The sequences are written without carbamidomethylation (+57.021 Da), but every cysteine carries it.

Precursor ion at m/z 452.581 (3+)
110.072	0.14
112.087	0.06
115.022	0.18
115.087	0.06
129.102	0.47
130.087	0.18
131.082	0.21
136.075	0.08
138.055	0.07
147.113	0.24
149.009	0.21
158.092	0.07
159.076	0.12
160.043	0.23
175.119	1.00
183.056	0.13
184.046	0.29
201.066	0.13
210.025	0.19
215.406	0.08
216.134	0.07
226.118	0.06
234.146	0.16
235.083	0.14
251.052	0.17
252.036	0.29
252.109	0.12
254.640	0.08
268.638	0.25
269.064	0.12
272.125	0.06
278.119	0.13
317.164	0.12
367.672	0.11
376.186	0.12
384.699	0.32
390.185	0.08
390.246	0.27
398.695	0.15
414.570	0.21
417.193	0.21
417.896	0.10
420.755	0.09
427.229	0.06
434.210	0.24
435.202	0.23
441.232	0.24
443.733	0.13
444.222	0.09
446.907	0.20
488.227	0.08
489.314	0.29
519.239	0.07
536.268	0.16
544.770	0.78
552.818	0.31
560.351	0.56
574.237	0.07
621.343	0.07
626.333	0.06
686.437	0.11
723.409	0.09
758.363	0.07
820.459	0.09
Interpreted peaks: y1 at 175.119, y3 at 390.246, y4 at 489.314, y5 at 560.351, y6 at 723.409, y7 at 820.459, y9^2+ at 552.818, y10^2+ at 621.343, b2 at 252.109, b4 at 536.268, b4^2+ at 268.638, b5^2+ at 317.164, b6^2+ at 398.695, b7^2+ at 434.210, y1-NH3 at 158.092, b2-NH3 at 235.083, b4-NH3 at 519.239, b6-NH3^2+ at 390.185, parent-NH3^3+ at 446.907, Imm-H at 110.072, Imm-R-NH3 at 112.087, Imm-Y at 136.075
Best hit: NHRQPYAVSKR, probability 0.99
Modified residues: none; Molecular formula: C58H94N22O16; Species: Ectocarpus siliculosus; Stretches of unproven order: R3-Q4, S9-K10

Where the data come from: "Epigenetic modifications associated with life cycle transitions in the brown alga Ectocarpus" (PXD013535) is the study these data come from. The sample was taken from Ectocarpus siliculosus. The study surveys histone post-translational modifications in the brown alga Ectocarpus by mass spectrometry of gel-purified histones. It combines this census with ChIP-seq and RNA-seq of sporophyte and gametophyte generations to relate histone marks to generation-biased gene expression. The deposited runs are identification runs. Conditions of this sample: strain: Ec32; material: histones from isolated nuclei; extract: acid-extracted histones, SDS-PAGE gel band, protease digest. Proteolysis: trypsin. Fragmentation by HCD; spectra measured on Q Exactive HF-X.